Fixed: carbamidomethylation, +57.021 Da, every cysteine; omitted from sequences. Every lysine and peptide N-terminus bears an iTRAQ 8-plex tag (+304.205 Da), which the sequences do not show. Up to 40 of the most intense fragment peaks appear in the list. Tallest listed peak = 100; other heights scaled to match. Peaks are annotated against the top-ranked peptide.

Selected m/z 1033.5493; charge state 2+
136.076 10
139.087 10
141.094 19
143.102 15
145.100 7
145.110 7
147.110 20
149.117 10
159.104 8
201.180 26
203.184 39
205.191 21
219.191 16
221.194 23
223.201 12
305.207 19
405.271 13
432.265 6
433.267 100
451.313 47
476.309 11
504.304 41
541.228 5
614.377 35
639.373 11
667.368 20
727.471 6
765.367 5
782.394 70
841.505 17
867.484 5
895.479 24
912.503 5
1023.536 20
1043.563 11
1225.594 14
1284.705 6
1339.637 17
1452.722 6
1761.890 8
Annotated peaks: {"y1 +K": 451.313, "y2 +Y": 614.377, "y4 +NI": 841.505, "y6 +SD": 1043.563, "y8 +LQ": 1284.705, "b1 +Q": 433.267, "b2 +A": 504.304, "b3 +Y": 667.368, "b4 +D": 782.394, "b5 +L": 895.479, "b6 +Q": 1023.536, "b8 +SD": 1225.594, "b9 +N": 1339.637, "b10 +I": 1452.722, "b4-17": 765.367, "a1": 405.271, "a2": 476.309, "a3": 639.373, "a5": 867.484, "immonium Y": 136.076}
Matches:
1. QAYDLQSDNIYK	very high
Modified residues: only the fixed ones | Calculated mass: 2065.0941 Da | Mass error: -4.9 ppm | Bond coverage: 10 of 11 | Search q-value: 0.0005 | Measured neutral mass: 2065.084 Da | Order not shown by the fragments: S7-D8

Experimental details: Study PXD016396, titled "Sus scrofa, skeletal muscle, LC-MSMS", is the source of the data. The biological source of the sample is Sus scrofa domesticus. Sample details: run type: fraction series; strain: Duroc x Landrace x Large White crossbred; material: longissimus dorsi skeletal muscle; multiplexed diets: control (1.31% lysine), lysine deficiency (0.83% lysine), lysine rescue, pooled reference; fraction: 10. The sample was digested using trypsin. The peptide ions were fragmented by HCD; the mass spectrometer was Orbitrap Fusion.